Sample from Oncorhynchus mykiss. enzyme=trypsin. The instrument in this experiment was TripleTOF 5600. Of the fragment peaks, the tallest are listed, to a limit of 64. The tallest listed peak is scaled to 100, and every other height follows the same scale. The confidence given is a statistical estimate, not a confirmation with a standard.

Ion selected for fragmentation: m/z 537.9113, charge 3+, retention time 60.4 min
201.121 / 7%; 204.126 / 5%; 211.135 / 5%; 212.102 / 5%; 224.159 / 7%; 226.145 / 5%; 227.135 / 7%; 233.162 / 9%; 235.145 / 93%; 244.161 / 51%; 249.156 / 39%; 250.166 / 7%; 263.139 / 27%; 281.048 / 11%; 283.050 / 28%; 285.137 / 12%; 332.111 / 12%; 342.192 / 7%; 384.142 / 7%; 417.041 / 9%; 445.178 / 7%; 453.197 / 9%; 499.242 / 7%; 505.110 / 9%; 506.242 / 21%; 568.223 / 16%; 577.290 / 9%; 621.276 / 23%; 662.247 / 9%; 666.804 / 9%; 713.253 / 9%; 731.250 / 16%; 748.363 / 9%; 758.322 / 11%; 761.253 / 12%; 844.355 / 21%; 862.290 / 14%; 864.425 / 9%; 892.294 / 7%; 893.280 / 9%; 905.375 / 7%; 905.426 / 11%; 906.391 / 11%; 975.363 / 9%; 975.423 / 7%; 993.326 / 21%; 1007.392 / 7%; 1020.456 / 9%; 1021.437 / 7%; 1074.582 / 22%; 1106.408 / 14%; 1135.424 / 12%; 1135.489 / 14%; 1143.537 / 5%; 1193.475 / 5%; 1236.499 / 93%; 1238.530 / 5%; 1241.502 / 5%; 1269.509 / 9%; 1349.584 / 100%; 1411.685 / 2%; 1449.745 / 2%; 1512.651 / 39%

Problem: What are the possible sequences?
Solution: VYITDDFHDMMPK
Confidence: 0.99
Other contenders: none

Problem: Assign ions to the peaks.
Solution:
y2-17 227.135
a2 235.145
y2 244.161
b2 263.139
y7^2 453.197
y4 506.242
y9^2 568.223
y5 621.276
y6 758.322
y10 1236.499
y11 1349.584
y12 1512.651

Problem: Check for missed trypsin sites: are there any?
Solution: There are none.

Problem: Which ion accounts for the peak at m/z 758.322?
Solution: The identity of the m/z 758.322 peak is y6: the last 6 residues (HDMMPK), charge 1+.